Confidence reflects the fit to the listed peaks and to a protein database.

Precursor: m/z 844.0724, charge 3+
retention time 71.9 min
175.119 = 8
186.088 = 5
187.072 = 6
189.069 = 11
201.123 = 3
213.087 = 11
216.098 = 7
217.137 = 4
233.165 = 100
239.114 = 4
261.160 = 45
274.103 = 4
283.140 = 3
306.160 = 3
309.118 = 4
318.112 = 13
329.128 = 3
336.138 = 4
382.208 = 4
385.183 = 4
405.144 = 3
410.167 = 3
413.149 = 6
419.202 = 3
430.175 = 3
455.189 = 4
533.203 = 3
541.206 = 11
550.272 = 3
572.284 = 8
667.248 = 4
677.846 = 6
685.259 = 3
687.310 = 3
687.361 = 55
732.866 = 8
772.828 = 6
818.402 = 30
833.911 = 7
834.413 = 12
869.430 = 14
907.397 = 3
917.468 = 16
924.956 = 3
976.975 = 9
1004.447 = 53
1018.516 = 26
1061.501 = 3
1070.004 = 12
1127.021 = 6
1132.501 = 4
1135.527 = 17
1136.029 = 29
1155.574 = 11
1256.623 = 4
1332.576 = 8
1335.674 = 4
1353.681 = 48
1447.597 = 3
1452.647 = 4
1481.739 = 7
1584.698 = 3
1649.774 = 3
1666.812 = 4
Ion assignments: [(175.119, "y1 +R"), (306.160, "y2 +M"), (687.361, "y6"), (818.402, "y7 +M"), (917.468, "y8 +V"), (1018.516, "y9 +T"), (1155.574, "y10 +H"), (1256.623, "y11 +T"), (1353.681, "y12 +P"), (1481.739, "y13 +Q"), (1666.812, "y15 +GQ"), (833.911, "y15^2"), (869.430, "y16^2 +A"), (976.975, "y18^2 +SQ"), (1070.004, "y20^2 +GE"), (1135.527, "y21^2 +M"), (261.160, "b2 +FI"), (1335.674, "y12-H2O"), (1649.774, "y15-NH3"), (1061.501, "y20-NH3^2"), (1127.021, "y21-NH3^2"), (233.165, "a2"), (186.088, "int. GQ"), (187.072, "int. GE"), (189.069, "int. MG"), (201.123, "int. TV"), (216.098, "int. SQ"), (239.114, "int. TH"), (274.103, "int. GES"), (283.140, "int. PGQ"), (318.112, "int. MGE"), (382.208, "int. PGQV"), (385.183, "int. QAGQ"), (405.144, "int. MGES"), (834.413, "y15^2 iso1"), (1136.029, "y21^2 iso1")]
Possible identities:
* FIMGESQAGQQPTHTVMPGQVMR (0.99)
Molecular formula: C107H172N32O33S3
Theoretical neutral mass: 2529.1927 Da
Error: +1.1 ppm
Intensity explained: 75%
Backbone bonds with an ion: 15 of 22
Order taken from the database: F1-I2, G4-E5, S6-Q7, G9-Q10, P18-V21

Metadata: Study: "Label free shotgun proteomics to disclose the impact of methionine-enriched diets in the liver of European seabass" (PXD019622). The sample comes from Dicentrarchus labrax. Experimental condition: material: liver; time: 85 days of feeding. Proteins were subjected to digestion with trypsin. Instrument for these spectra: Q Exactive.